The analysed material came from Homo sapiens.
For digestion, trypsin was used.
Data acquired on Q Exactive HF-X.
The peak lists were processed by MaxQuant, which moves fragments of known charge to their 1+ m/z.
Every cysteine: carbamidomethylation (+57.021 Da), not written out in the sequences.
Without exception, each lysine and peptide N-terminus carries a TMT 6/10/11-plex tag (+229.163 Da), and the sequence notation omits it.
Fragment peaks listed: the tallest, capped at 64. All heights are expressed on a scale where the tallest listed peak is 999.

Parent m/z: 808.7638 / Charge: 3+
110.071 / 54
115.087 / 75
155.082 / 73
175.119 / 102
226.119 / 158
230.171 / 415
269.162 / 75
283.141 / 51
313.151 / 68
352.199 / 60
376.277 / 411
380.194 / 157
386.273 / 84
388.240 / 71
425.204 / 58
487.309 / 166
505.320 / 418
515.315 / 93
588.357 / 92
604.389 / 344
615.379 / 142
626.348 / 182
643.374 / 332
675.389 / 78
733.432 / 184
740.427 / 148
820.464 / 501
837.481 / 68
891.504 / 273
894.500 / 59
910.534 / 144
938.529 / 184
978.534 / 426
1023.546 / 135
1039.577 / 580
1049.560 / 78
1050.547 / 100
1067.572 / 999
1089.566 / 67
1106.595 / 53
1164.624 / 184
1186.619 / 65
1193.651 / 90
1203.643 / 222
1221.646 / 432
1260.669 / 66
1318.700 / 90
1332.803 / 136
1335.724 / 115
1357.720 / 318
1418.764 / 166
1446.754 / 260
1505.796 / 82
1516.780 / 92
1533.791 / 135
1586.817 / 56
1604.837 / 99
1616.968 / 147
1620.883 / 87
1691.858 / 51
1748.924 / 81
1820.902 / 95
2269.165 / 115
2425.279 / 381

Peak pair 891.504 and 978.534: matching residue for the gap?
Here the gap is 87.030, a match for serine (S) with its residue mass of 87.032.

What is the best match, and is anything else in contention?
1) REQPPTEPGPQSASEVEK	99%

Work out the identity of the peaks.
155.082 = int PG, 226.119 = int QP, 230.171 = intact tag, 283.141 = int GPQ, 313.151 = int PQS, 376.277 = y1, 380.194 = int PGPQ, 386.273 = b1, 425.204 = int PPTE, 487.309 = y2-H2O, 505.320 = y2, 515.315 = b2, 604.389 = y3, 615.379 = a3, 626.348 = b3-NH3, 643.374 = b3, 733.432 = y4, 740.427 = b4, 820.464 = y5, 837.481 = b5, 891.504 = y6, 910.534 = a6, 938.529 = b6, 978.534 = y7, 1039.577 = a7, 1049.560 = b7-H2O, 1050.547 = b7-NH3, 1067.572 = b7, 1089.566 = y8-NH3, 1106.595 = y8, 1164.624 = b8, 1186.619 = y9-NH3, 1193.651 = a9, 1203.643 = y9, 1221.646 = b9, 1260.669 = y10, 1318.700 = b10, 1357.720 = y11, 1418.764 = a11, 1446.754 = b11, 1505.796 = a12, 1533.791 = b12, 1586.817 = b13-H2O, 1604.837 = b13, 1691.858 = b14, 1820.902 = b15

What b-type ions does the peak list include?
b1, b2, b3, b4, b5, b6, b7, b8, b9, b10, b11, b12, b13, b14 and b15.

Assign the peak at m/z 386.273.
The peak at m/z 386.273 is the ion b1, which here means the first residue (R), charge 1+.